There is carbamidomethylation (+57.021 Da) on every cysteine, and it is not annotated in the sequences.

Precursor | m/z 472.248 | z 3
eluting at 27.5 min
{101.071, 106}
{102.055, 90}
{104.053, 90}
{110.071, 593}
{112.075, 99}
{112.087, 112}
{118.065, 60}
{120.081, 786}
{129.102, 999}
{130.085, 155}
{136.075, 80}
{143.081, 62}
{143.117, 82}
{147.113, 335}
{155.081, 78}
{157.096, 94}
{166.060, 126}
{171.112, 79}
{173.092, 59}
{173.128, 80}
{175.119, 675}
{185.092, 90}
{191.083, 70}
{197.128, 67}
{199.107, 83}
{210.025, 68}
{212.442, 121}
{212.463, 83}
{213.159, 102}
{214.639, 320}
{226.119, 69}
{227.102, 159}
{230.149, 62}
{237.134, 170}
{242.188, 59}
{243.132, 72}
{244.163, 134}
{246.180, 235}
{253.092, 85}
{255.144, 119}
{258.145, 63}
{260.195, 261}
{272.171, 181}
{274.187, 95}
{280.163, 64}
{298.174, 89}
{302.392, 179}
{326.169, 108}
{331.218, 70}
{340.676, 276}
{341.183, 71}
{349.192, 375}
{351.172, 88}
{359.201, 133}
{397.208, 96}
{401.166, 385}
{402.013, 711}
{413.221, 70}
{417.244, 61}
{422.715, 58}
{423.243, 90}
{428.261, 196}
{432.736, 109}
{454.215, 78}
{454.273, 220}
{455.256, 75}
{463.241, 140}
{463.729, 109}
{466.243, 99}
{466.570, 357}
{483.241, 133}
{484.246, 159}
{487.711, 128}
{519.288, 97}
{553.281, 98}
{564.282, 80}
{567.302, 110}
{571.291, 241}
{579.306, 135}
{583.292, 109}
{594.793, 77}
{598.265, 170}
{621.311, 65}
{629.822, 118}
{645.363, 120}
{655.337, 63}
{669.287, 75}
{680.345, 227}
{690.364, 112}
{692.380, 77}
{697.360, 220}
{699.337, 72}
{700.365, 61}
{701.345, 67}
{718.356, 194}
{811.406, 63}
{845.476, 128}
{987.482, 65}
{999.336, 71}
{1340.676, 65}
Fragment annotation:
ion	m/z
immonium Q	101.071
immonium R-NH3	112.087
immonium F	120.081
b2(2+)	143.081
y1	175.119
y3(2+)	214.639
y2-NH3	255.144
y2	272.171
y6-NH3(2+)	340.676
y6-NH3(2+) 13C	341.183
y6(2+)	349.192
b6-NH3(2+)	351.172
b3	413.221
y7(2+)	422.715
y3	428.261
y8(2+)	466.243
precursor-NH3(3+)	466.570
b4	484.246
b5-H2O	553.281
b5	571.291
y5-NH3	583.292
y11-NH3(2+)	621.311
y11(2+)	629.822
y6-NH3	680.345
a6	690.364
y6	697.360
b6-H2O	700.365
b6-NH3	701.345
b6	718.356
b9	987.482
Sequences that fit:
1) RQQASFPGDRPR [secure]
Chemical formula: C59H95N23O18
Backbone bonds with an ion: 9 of 11
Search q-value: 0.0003

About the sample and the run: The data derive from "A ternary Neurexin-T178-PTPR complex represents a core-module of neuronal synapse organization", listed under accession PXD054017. Organisms in this study: Mus musculus and Rattus norvegicus. Experimental condition: material: brain membrane fraction; treatment: none (input membranes); method: Q Exactive HF-X, HCD top25. For digestion, trypsin was used. These are HCD spectra.